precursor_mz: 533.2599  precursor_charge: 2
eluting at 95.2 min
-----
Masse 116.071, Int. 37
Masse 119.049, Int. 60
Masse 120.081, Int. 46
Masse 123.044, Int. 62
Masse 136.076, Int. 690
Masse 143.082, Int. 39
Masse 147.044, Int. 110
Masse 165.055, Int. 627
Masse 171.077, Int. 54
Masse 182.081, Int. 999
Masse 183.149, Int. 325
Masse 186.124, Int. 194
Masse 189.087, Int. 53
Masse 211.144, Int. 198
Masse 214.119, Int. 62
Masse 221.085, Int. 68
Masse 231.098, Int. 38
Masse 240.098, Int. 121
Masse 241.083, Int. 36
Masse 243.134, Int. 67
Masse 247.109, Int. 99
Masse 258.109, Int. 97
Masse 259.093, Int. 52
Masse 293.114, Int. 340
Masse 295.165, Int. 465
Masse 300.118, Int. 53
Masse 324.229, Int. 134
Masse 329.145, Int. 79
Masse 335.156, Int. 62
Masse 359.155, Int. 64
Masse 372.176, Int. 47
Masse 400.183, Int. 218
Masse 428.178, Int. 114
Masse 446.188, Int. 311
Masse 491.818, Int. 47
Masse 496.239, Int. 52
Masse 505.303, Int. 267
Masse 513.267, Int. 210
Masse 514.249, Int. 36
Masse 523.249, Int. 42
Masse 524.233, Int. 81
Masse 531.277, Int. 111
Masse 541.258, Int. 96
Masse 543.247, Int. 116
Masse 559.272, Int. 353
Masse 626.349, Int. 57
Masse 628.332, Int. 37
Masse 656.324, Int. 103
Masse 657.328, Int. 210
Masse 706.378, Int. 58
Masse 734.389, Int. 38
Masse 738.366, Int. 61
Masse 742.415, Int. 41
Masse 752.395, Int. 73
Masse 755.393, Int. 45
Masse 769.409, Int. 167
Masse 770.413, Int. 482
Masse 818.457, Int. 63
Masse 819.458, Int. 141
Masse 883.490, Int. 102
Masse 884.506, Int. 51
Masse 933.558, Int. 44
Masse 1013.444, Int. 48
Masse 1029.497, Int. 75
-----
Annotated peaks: 182.081 y1 | 214.119 b2 | 329.145 b3 | 400.183 b4 | 513.267 b5 | 626.349 b6 | 755.393 b7 | 293.114 y2-H2O | 496.239 b5-NH3 | 738.366 b7-NH3 | 186.124 a2 | 372.176 int. LEE | 136.076 imm(Y)
Best candidate: NVDAILEEY
Reliability: high, 99%
Monoisotopic mass: 1064.5026 Da
Cleavages seen: 7 of 8
Taxon: Homo sapiens
Measured neutral mass: 1064.505 Da
Apparently also in the isolation window: STEQIPILY (2+, m/z 532.29): 189.087 b2 | 295.165 y2 | 446.188 b4 | 505.303 y4 | 559.272 b5 | 656.324 b6 | 769.409 b7

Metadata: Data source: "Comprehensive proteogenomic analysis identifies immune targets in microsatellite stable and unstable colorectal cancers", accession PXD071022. Organism: Homo sapiens. The sample: material: primary tumor tissue (colon); clinical group: colorectal adenocarcinoma; extract: HLA class I peptides (W6/32 immunoprecipitation). No protease digestion was performed before the peptides were measured. Analysis was carried out on Orbitrap Ascend.